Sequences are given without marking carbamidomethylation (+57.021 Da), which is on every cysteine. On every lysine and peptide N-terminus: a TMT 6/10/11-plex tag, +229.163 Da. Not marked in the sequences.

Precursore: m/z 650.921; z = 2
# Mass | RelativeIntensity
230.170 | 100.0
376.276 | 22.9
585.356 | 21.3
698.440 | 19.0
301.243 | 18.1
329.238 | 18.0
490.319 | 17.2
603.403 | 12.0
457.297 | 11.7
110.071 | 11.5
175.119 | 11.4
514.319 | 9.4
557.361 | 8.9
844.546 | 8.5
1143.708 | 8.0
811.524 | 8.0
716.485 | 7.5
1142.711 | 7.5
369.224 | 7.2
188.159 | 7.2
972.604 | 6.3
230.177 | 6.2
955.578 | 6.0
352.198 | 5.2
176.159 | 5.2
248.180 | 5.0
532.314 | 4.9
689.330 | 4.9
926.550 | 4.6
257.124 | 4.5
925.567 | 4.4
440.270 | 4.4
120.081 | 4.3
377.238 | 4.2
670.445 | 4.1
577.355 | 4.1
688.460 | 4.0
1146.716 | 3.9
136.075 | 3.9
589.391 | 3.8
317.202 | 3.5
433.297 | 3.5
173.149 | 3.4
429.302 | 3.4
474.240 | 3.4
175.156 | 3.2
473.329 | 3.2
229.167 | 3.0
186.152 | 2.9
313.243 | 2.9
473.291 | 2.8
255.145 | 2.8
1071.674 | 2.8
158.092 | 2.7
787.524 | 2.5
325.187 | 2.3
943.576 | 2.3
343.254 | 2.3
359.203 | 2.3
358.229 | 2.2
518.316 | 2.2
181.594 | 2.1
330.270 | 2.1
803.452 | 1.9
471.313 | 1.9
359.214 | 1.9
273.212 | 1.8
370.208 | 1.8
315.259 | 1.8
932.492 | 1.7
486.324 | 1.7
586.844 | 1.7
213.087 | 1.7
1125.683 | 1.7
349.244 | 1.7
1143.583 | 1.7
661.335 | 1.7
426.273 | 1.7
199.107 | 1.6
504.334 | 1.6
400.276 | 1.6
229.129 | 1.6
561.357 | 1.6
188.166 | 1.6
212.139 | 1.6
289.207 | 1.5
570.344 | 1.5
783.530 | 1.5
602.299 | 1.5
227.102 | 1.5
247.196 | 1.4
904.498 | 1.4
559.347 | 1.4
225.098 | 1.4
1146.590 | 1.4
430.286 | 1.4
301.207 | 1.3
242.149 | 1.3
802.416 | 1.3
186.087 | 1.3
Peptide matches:
#1 VQGALLNK, secure, 99%
PTMs: only the fixed ones; Share of listed intensity explained: 59%; Bonds covered: 7 of 7; Residues whose order the peaks leave open: none
Fragment ions:
cleaved tag	230.170
y(1)	376.276
b(4)	585.356
b(5)	698.440
a(1)	301.243
b(1)	329.238
y(2)	490.319
y(3)	603.403
b(2)	457.297
b(3)	514.319
a(4)	557.361
y(6)	844.546
b(6)	811.524
y(4)	716.485
y(7)	972.604
y(7)-17	955.578
int(QGA)	257.124
b(7)	925.567
b(2)-17	440.270
a(5)	670.445
a(2)	429.302
y(2)-17	473.291
y(5)	787.524
int(QGAL)	370.208
a(3)	486.324
a(6)	783.530
int(GAL)	242.149

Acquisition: The origin of the sample is Sus scrofa domesticus. Lung proteins extracted by boiling in SDS/NP-40 lysis buffer, BCA and in-gel quantitation, TMT 11-plex labelling, peptide fractionation, Orbitrap LC-MS with MS2, SPS-MS3 or RTS-MS3 acquisition. Conditions of this sample: material: lung tissue; tmt mix: control and hydrogen sulfide inhalation lung samples; fraction: fraction 4. Proteins were subjected to digestion with trypsin. Run on Orbitrap Fusion Lumos, fragmented with HCD.